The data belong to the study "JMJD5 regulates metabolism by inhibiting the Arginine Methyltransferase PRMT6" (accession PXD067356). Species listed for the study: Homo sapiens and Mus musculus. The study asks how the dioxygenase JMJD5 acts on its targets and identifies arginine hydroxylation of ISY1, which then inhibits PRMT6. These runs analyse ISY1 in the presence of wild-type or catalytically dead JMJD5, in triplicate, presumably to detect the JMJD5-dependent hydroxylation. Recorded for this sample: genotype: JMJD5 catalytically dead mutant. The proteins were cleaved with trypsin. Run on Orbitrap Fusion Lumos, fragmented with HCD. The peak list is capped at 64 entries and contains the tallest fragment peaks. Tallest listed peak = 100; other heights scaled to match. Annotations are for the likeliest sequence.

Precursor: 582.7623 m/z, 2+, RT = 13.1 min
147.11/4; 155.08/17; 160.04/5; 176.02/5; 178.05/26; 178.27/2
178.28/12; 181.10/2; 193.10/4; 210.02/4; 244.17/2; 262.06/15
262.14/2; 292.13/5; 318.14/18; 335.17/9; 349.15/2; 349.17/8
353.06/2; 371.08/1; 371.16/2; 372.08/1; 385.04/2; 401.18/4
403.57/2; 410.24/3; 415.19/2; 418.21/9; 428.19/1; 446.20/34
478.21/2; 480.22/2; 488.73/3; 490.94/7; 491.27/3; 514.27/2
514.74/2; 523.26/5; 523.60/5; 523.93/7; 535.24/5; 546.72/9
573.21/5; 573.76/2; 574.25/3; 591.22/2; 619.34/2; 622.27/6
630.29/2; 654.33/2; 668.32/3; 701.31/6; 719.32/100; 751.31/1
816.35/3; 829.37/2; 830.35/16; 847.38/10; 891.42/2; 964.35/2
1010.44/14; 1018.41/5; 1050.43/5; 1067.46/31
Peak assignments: [(147.11, "y1+"), (155.08, "b2+"), (262.14, "y2+"), (292.13, "int. YQ"), (318.14, "b3+"), (349.15, "int. GYQ"), (349.17, "y3+"), (371.16, "int. PSGE"), (415.19, "y8-H2O++"), (418.21, "a4+"), (428.19, "b4-H2O+"), (446.20, "b4+"), (478.21, "y4+"), (535.24, "y5+"), (573.21, "int. PSGESD"), (573.76, "p-H2O++"), (574.25, "p-NH3++"), (622.27, "y6+"), (630.29, "b6+"), (701.31, "y7-H2O+"), (719.32, "y7+"), (816.35, "b8+"), (829.37, "y8-H2O+"), (830.35, "y8-NH3+"), (847.38, "y8+"), (1010.44, "y9+"), (1018.41, "b10+"), (1050.43, "y10-NH3+"), (1067.46, "y10+")]
Potential peptides: {"PGYQPSGESDK": "almost certain"}
Explained intensity: 67%
Bond coverage: 10 of 10
Neutral mass: 1163.510 Da
Order taken from the database: none